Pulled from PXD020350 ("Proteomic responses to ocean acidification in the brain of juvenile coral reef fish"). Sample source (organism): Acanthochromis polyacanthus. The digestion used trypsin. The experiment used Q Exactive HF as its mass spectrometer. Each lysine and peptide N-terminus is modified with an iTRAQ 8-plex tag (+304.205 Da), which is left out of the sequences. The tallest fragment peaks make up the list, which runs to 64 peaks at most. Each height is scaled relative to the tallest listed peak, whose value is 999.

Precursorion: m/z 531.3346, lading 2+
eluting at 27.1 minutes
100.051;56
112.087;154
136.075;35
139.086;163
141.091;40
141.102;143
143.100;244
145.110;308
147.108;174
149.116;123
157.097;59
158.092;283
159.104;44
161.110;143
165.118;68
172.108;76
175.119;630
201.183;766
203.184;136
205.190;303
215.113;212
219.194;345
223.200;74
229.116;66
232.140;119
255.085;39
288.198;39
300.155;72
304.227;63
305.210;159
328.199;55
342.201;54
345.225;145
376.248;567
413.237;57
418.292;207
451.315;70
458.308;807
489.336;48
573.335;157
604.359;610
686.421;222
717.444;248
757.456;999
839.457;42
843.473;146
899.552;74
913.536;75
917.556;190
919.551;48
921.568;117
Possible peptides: {"ALDLLGR": 0.70, "AIDLIGR": 0.30}
Annotated peaks for the first candidate: 175.119 = y_1 +R; 232.140 = y_2 +G; 345.225 = y_3 +L; 458.308 = y_4 +L; 573.335 = y_5 +D; 686.421 = y_6 +L; 376.248 = b_1 +A; 489.336 = b_2 +L; 604.359 = b_3 +D; 717.444 = b_4 +L; 158.092 = y_1-NH3; 215.113 = y_2-NH3; 328.199 = y_3-NH3; 229.116 = int LD; 342.201 = int LDL; 112.087 = immonium R-NH3; 305.210 = whole tag